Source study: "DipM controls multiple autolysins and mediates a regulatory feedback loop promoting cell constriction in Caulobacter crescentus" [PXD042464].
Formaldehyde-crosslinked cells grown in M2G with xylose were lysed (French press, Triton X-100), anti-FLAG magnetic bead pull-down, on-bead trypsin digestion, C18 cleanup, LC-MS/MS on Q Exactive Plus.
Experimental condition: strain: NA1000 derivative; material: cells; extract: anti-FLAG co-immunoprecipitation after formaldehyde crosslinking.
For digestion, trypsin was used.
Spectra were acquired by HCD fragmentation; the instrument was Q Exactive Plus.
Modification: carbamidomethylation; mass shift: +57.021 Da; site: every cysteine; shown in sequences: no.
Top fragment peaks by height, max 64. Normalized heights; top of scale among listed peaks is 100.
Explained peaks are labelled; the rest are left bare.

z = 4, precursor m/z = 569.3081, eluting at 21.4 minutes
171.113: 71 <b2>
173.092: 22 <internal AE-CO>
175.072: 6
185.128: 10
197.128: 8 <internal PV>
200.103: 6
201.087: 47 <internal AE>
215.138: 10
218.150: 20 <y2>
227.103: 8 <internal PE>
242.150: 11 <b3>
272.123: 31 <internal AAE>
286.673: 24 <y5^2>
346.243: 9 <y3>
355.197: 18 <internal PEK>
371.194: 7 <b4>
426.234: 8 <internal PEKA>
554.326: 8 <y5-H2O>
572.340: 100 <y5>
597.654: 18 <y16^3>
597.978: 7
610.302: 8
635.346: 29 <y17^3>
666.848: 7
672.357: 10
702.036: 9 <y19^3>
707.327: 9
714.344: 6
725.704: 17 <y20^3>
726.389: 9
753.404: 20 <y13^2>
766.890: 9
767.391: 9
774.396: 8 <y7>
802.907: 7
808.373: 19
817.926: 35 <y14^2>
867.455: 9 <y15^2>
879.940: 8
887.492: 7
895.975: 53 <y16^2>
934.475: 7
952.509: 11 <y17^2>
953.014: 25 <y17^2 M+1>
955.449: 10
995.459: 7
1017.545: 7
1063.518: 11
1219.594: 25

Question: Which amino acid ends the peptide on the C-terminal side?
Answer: That is lysine (K).

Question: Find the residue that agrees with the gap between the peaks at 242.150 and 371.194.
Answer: They sit 129.044 apart, and that matches glutamate (E) (residue mass 129.043).

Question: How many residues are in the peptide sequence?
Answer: 21 residues.

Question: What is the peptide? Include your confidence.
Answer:
#1 VAAELGVEHRPVIESDPEKAK 99%

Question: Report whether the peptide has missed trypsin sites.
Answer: 1; cleavage was missed after K19.